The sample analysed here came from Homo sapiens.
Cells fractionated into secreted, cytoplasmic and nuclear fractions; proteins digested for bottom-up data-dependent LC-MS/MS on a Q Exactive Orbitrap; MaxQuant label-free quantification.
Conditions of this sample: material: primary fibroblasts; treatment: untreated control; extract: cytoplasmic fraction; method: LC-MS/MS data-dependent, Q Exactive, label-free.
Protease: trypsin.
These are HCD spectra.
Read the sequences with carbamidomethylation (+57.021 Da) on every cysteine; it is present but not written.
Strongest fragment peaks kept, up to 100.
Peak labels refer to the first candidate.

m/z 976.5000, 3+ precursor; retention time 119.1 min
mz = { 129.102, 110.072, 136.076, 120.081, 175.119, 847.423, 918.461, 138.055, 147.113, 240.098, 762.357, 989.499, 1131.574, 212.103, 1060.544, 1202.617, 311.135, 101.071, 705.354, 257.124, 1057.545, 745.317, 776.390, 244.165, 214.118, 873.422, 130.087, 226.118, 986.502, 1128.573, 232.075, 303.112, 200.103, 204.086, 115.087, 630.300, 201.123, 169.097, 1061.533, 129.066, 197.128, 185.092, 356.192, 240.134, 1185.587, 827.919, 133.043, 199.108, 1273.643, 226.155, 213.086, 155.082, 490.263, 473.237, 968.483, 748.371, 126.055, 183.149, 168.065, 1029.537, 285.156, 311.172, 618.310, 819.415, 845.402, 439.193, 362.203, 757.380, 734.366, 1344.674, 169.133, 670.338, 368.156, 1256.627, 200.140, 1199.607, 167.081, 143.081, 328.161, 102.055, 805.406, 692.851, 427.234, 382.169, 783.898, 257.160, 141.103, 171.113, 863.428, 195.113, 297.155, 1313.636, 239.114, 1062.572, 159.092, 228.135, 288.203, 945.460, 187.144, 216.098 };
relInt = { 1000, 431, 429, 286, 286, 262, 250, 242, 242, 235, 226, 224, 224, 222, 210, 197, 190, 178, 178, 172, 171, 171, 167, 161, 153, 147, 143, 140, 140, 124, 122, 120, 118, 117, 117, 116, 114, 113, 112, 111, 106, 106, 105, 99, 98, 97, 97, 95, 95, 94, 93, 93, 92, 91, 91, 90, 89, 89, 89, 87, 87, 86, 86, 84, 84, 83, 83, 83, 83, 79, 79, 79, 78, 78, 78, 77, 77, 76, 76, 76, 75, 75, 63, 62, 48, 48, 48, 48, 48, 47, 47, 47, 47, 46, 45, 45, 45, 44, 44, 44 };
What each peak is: 147.113 y1 +K; 362.203 y4 +GSA; 490.263 y5 +Q; 618.310 y6 +Q; 705.354 y7 +S; 776.390 y8 +A; 847.423 y9 +A; 918.461 y10 +A; 989.499 y11 +A; 1060.544 y12 +A; 1131.574 y13 +A; 1202.617 y14 +A; 1273.643 y15 +A; 1344.674 y16 +A; 240.098 b2 +[-17.0265]-QQ; 311.135 b3 +A; 630.300 b5 +YR; 745.317 b6 +D; 873.422 b7 +K; 986.502 b8 +L; 1057.545 b9 +A; 1185.587 b10 +Q; 827.919 b15(2+); 863.428 b16(2+) +A; 129.102 y1-18; 130.087 y1-17; 200.140 y2-18; 201.123 y2-17; 473.237 y5-17; 1256.627 y15-17; 968.483 b8-18; 748.371 b13-17(2+); 783.898 b14-17(2+); 819.415 b15-17(2+); 212.103 a2; 115.087 int AA-28; 143.081 int AA; 200.103 int QA; 214.118 int AAA; 216.098 int SQ; 257.124 int QQ; 285.156 int AAAA; 328.161 int AQQ; 101.071 imm. Q; 136.076 imm. Y
Top hit: [-17.0265]-QQAYRDKLAQQQAAAAAAAAAAASQQGSAK (0.99)
Molecular formula: C122H199N41O43 | Monoisotopic mass: 2926.4645 Da | Precursor error: +4.7 ppm | Explained intensity: 57% | Precursor neutral mass: 2926.478 Da | Order not fixed by the main ion series: Q1-Q2, Y4-R5, Q11-A14, G27-A29